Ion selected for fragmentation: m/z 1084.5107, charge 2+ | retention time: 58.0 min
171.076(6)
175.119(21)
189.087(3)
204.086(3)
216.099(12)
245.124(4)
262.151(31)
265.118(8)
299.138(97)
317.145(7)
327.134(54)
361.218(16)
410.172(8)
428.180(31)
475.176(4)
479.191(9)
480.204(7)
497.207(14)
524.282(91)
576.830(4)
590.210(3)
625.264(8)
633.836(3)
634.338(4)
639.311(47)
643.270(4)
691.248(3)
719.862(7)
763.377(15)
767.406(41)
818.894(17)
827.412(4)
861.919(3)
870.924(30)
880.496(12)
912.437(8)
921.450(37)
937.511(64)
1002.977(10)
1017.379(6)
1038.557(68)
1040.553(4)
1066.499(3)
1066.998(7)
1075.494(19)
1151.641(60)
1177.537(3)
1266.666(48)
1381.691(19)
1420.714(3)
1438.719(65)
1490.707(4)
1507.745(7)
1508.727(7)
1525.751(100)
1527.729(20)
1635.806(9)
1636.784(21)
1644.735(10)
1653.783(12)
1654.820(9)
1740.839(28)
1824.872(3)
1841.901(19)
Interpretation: YYTSQSGDDLTGLKDYVSR (confidence 0.99)
PTMs: none; Error: -0.0 ppm; Bonds covered: 18 of 18
Labelled peaks:
mz,ion
175.12,y1
262.15,y2
361.22,y3
524.28,y4
639.31,y5
767.41,y6
880.50,y7
937.51,y8
1038.56,y9
1151.64,y10
1266.67,y11
633.84,y11²⁺
1381.69,y12
1438.72,y13
719.86,y13²⁺
1525.75,y14
763.38,y14²⁺
827.41,y15²⁺
1740.84,y16
870.92,y16²⁺
1841.90,y17
921.45,y17²⁺
1002.98,y18²⁺
327.13,b2
428.18,b3
643.27,b5
1017.38,b9
1644.74,b15
245.12,y2-NH3
1420.71,y13-H2O
1507.75,y14-H2O
1508.73,y14-NH3
1635.81,y15-H2O
1636.78,y15-NH3
818.89,y15-NH3²⁺
861.92,y16-H2O²⁺
1824.87,y17-NH3
912.44,y17-H2O²⁺
410.17,b3-H2O
497.21,b4-H2O
625.26,b5-H2O
299.14,a2
1075.49,prec-H2O²⁺
171.08,int TS-H2O
189.09,int TS
216.10,int SQ
265.12,int YT
317.15,int TSQ
634.34,y11²⁺ iso1

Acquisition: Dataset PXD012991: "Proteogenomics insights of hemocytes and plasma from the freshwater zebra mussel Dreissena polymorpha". Origin (species): Dreissena polymorpha. Enzymatic digestion was performed using trypsin. Measured on Q Exactive.